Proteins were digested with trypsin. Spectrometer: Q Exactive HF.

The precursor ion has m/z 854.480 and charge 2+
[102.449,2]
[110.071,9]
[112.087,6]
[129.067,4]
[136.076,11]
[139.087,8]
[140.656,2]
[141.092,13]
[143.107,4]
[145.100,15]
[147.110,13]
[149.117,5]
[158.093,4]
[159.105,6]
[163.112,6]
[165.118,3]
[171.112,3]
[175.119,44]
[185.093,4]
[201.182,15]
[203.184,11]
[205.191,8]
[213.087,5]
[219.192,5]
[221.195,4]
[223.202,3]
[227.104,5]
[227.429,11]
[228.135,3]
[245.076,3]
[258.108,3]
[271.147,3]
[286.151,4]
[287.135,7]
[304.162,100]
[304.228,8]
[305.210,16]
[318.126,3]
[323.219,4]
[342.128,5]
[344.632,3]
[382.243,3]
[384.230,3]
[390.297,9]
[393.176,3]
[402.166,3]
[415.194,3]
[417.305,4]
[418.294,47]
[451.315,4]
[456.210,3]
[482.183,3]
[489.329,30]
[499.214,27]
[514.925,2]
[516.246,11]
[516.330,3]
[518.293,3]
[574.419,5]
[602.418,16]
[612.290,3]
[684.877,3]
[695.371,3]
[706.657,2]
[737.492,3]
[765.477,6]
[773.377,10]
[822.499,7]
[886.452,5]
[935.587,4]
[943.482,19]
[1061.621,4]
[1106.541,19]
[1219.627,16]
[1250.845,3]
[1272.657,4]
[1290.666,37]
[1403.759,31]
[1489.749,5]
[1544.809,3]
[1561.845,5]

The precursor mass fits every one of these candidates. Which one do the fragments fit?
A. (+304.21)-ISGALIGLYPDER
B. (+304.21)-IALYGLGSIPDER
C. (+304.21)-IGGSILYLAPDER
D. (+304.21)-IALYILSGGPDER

Select B ((+304.21)-IALYGLGSIPDER). The counts of b and y ions that match are 5 for A, 15 for B, 5 for C and 11 for D.

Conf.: 99%
Peak labels: 112.09 R-NH3 immonium, 136.08 Y immonium, 158.09 y1-NH3, 171.11 int. GL, 175.12 y1, 185.09 int. PD-CO, 213.09 int. PD, 228.14 int. GLG, 245.08 int. DE, 286.15 y2-H2O, 287.14 y2-NH3, 304.16 y2, 305.21 tag ion, 342.13 int. PDE, 390.30 a1, 402.17 y3-NH3, 418.29 b1, 489.33 b2, 499.21 y4-NH3, 516.25 y4, 574.42 a3, 602.42 b3, 612.29 y5-NH3, 765.48 b4, 773.38 y7, 822.50 b5, 886.45 y8, 935.59 b6, 943.48 y9, 1061.62 b8-H2O, 1106.54 y10, 1219.63 y11, 1272.66 y12-H2O, 1290.67 y12